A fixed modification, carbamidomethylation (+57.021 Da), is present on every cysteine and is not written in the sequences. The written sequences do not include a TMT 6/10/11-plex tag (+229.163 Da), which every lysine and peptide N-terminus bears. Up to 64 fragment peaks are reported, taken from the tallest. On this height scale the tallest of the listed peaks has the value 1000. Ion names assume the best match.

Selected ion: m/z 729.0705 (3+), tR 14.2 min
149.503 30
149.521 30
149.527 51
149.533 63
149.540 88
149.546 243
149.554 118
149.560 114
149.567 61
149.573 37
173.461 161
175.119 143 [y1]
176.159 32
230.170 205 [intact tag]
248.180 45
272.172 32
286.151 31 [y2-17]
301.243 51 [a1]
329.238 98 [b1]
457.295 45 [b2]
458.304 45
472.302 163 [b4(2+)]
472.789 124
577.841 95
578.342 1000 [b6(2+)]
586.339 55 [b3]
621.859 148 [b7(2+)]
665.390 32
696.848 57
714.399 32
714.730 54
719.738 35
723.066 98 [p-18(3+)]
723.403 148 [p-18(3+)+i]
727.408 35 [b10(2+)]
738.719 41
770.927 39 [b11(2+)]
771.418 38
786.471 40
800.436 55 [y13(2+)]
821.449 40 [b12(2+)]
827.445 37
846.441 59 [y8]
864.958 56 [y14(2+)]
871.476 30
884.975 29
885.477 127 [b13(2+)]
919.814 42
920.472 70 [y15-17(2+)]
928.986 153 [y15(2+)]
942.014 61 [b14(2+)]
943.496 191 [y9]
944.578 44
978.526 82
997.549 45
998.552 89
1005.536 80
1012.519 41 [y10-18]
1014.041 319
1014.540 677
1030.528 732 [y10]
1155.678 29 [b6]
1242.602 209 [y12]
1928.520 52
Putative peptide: VQEKPDSPGGSTQIQR
Est. probability: 99%
Modifications: only the fixed ones; Chemical formula: C87[13C]8H159N25[15N]2O31; Error: -0.4 ppm; Matched intensity: 56%; Bond coverage: 13 of 15; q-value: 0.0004; Protein's organism: Homo sapiens

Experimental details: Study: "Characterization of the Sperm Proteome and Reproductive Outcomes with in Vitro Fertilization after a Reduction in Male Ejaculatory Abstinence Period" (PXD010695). Sampled organism(s): Homo sapiens. Sample conditions: material: sperm from semen; clinical group: normal. Digested with trypsin. Fragmentation by HCD; spectra measured on Orbitrap Fusion.